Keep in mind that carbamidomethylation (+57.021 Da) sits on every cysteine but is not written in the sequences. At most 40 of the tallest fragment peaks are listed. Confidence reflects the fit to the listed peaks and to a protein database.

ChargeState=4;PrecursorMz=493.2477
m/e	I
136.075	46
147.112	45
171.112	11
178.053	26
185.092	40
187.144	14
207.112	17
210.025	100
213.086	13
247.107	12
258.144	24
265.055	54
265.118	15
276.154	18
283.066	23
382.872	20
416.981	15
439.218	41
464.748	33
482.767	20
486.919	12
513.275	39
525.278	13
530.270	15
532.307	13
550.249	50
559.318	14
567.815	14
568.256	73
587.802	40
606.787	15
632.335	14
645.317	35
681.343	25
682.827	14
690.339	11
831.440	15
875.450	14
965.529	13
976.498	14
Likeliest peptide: DPTTGKHKGYGFIEYEK (prob. 90%)
PTMs: none
Monoisotopic mass: 1968.9581 Da
Mass error: +1.8 ppm
Matched intensity: 39%
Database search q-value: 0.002
Matched peaks:
568.256	y4
550.249	y4-H2O
136.075	immonium Y
147.112	y1
439.218	y3
185.092	a2
645.317	b12++
681.343	y5
258.144	y2-H2O
276.154	y2
213.086	b2

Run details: Species listed for the study: Homo sapiens and Mus musculus. The protease here was trypsin. The instrument used was Q Exactive.